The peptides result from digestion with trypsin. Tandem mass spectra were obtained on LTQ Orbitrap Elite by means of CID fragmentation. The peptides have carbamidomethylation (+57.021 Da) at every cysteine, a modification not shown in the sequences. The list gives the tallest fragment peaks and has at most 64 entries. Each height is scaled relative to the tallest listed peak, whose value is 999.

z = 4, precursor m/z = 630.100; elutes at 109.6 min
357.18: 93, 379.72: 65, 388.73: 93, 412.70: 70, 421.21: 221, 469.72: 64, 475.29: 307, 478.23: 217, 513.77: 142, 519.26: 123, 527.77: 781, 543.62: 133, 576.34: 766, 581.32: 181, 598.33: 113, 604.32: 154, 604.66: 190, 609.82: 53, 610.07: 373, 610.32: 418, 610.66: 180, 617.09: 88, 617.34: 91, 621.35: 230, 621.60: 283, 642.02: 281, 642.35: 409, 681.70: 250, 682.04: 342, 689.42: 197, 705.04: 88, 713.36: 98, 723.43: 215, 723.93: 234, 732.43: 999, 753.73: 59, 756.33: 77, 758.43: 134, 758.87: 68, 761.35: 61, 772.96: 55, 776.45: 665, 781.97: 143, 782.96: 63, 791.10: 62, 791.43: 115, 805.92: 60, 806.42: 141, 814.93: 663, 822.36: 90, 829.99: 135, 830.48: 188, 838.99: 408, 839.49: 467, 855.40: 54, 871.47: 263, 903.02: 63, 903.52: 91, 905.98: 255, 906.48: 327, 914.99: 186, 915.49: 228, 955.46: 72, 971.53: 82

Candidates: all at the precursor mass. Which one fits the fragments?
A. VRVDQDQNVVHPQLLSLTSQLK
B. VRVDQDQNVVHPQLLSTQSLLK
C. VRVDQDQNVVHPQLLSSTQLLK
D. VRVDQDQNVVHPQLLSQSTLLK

A. Series b and y, matched ions: 25 for A, 21 for B, 21 for C and 21 for D.

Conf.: 99%
Identified fragments: y4 = 475.29, y5 = 576.34, y6 = 689.42, y7 = 776.45, y7 2+ = 388.73, y13 2+ = 732.43, y14 2+ = 781.97, y15 2+ = 838.99, y16 2+ = 903.02, b5 = 598.33, b6 = 713.36, b6 2+ = 357.18, b7 2+ = 421.21, b8 = 955.46, b8 2+ = 478.23, b9 2+ = 527.77, b14 2+ = 814.93, b14 3+ = 543.62, b15 2+ = 871.47, b15 3+ = 581.32, b16 2+ = 914.99, b16 3+ = 610.32, b17 2+ = 971.53, b18 3+ = 681.70, b21 3+ = 791.10, y7-H2O 2+ = 379.72, y13-H2O 2+ = 723.43, y14-H2O 2+ = 772.96, y15-H2O 2+ = 829.99, b7-NH3 2+ = 412.70, b8-NH3 2+ = 469.72, b9-NH3 2+ = 519.26, b14-H2O 2+ = 805.92, b14-NH3 2+ = 806.42, b16-H2O 2+ = 905.98, b16-NH3 2+ = 906.48, b18 3+ iso1 = 682.04, y13-H2O 2+ iso1 = 723.93, b21 3+ iso1 = 791.43, y15-H2O 2+ iso1 = 830.48, y15 2+ iso1 = 839.49, y16 2+ iso1 = 903.52, b16 2+ iso1 = 915.49